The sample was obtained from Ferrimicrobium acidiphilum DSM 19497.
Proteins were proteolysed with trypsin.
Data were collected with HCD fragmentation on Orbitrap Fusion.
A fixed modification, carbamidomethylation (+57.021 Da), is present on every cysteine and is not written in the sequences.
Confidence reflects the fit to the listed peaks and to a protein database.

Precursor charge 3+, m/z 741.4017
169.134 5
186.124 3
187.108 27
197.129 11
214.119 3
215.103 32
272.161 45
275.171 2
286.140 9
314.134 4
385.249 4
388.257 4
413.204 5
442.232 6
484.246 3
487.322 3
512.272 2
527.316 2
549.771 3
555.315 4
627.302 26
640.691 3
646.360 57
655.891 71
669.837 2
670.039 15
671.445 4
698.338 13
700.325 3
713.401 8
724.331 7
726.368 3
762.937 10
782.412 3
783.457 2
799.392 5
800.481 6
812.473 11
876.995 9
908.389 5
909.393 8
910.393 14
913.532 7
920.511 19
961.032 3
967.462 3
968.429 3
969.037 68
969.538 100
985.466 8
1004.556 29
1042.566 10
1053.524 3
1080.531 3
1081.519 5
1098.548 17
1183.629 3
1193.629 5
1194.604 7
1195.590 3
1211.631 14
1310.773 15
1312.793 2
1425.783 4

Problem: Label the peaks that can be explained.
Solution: 275.171 y2+ +QK | 388.257 y3+ +L | 487.322 y4+ +V | 671.445 y6+ +AL | 1310.773 y12+ | 655.891 y12++ | 713.401 y13++ +N[Deamidated] | 762.937 y14++ +V | 812.473 y15++ +V | 876.995 y16++ +E | 920.511 y17++ +S | 969.037 y18++ +P | 646.360 y18+++ | 1004.556 y19++ +A | 670.039 y19+++ | 215.103 b2+ +DV | 286.140 b3+ +A | 698.338 b7+ | 783.457 y7-NH3+ | 187.108 a2+ | 314.134 int(PSE) | 413.204 int(PSEV) | 512.272 int(PSEVV) | 627.302 int(PSEVVN[Deamidated]) | 969.538 y18++ M+1

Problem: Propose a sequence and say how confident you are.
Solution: DVAPSEVVN[Deamidated]PGDKIEALVLQK, high, 99%